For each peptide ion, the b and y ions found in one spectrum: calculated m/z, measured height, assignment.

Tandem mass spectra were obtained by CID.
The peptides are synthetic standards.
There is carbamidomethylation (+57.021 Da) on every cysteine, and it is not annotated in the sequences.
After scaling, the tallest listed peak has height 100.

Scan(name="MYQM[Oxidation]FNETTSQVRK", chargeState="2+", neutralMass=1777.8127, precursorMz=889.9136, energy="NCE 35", mz_array=np.array([819.47, 1062.55, 1209.62, 718.42, 742.86, 948.51, 824.39, 617.37, 678.83, 1356.66, 717.27, 816.86, 530.34, 303.21, 423.17, 402.28, 570.21, 831.32, 960.36, 295.11, 605.31, 1061.41, 531.78, 1632.71, 1476.61, 1162.45, 1484.72, 1377.54, 410.24]), intensity_array=np.array([100, 94, 79, 68, 56, 50, 47, 43, 39, 33, 25, 23, 22, 20, 20, 19, 18, 18, 15, 10, 9, 8, 8, 6, 6, 6, 5, 5, 3]), annotation=["y7", "y9", "y10", "y6", "y12++", "y8", "y13++", "y5", "y11++", "y11", "b5", "b13++", "y4", "y2", "b3", "y3", "b4", "b6", "b7", "b2", "y10++", "b8", "y9++", "b13", "b12", "b9", "y12", "b11", "y7++"])

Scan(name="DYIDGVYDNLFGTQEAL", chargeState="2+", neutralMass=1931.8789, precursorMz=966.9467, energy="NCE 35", mz_array=np.array([663.30, 1315.58, 1168.52, 826.36, 941.39, 618.31, 1055.43, 878.46, 507.21, 392.18, 1107.53, 1426.68, 564.23, 992.50, 1372.61, 1541.71, 332.18, 1270.59, 561.29, 1730.75, 1369.66]), intensity_array=np.array([100, 89, 68, 55, 52, 39, 34, 30, 19, 18, 17, 12, 12, 12, 10, 10, 9, 8, 8, 3, 3]), annotation=["b6", "b11", "b10", "b7", "b8", "y6", "b9", "y8", "b4", "b3", "y10", "y13", "b5", "y9", "b12", "y14", "y3", "y11", "y5", "b15", "y12"])

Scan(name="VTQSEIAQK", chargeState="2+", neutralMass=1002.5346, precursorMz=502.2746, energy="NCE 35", mz_array=np.array([402.22, 803.43, 675.37, 452.74, 346.21, 201.12, 459.29, 588.34, 658.34, 857.44, 904.47, 545.26, 416.21, 275.17, 729.38, 329.18, 147.11, 230.15, 294.67, 338.19]), intensity_array=np.array([100, 99, 88, 63, 36, 33, 26, 20, 17, 17, 11, 10, 9, 8, 8, 8, 4, 3, 1, 1]), annotation=["y7++", "y7", "y6", "y8++", "y3", "b2", "y4", "y5", "b6", "b8", "y8", "b5", "b4", "y2", "b7", "b3", "y1", "y4++", "y5++", "y6++"])

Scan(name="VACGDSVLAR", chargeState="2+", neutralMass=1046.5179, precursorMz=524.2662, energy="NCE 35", mz_array=np.array([439.21, 717.39, 877.42, 331.14, 474.73, 359.20, 359.24, 545.34, 660.37, 246.16, 503.19, 458.31, 171.11, 802.38, 689.29, 948.46, 873.41, 590.22, 175.12, 388.16, 330.69, 273.17]), intensity_array=np.array([100, 33, 24, 12, 10, 8, 8, 7, 6, 5, 4, 4, 3, 3, 3, 3, 2, 2, 2, 1, 1, 1]), annotation=["y8++", "y7", "y8", "b3", "y9++", "y7++", "y3", "y5", "y6", "y2", "b5", "y4", "b2", "b8", "b7", "y9", "b9", "b6", "y1", "b4", "y6++", "y5++"])

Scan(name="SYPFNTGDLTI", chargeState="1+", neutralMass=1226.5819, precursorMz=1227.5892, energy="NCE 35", mz_array=np.array([977.49, 995.45, 1096.49, 733.37, 710.31, 619.33, 882.36, 767.34, 609.27, 1140.56, 880.44, 461.26, 518.28, 495.22]), intensity_array=np.array([100, 13, 13, 5, 4, 3, 3, 1, 1, 1, 1, 1, 1, 1]), annotation=["y9", "b9", "b10", "y7", "b6", "y6", "b8", "b7", "b5", "y10", "y8", "y4", "y5", "b4"])